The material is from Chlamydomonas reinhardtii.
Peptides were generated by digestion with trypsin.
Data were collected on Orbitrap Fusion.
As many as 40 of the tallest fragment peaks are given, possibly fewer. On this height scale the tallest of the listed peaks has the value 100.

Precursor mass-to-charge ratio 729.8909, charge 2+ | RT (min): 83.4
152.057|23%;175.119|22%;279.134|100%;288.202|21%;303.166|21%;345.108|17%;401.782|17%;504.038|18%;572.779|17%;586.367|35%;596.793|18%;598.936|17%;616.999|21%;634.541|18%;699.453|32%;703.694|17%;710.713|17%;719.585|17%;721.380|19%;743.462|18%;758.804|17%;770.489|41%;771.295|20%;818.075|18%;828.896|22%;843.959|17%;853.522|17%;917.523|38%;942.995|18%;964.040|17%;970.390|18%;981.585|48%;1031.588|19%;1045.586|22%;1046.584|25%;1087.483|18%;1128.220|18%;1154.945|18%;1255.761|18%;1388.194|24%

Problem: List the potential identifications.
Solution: IGDQGAM(ox)ALAQVIR (0.99)

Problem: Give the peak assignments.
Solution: 175.119 y1+, 288.202 y2+, 586.367 y5+, 699.453 y6+, 721.380 precursor-NH3++, 770.489 y7+, 853.522 y8-CH4SO+, 917.523 y8+, 981.585 y10-CH4SO+, 1045.586 y10+, 1046.584 y10+ isotope

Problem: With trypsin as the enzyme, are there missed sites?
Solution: None.

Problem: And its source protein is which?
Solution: Flagellar associated protein (CHLRE_16g668150v5, A0A2K3CUF3), residues 547 to 560.